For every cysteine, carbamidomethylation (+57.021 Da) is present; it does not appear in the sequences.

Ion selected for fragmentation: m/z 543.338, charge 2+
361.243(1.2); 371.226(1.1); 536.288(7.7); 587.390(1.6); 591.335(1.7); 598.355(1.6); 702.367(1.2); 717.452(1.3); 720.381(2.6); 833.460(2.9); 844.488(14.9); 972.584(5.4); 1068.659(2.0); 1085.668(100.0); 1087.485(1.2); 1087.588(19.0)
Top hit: LKEQVVK[hydroxyisobutyryl]R
ID confidence: weak
Fragment assignments: prec = 1085.668, y6 = 844.488, y7 = 972.584, y4 = 587.390, b5 = 598.355, b3 = 371.226

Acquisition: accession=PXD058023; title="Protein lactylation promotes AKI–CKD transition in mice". The sample is from Mus musculus. Experimental condition: material: kidney. The protease here was trypsin. Data acquired on timsTOF Pro. Fragments with a clear isotope pattern were recalculated as singly charged ions.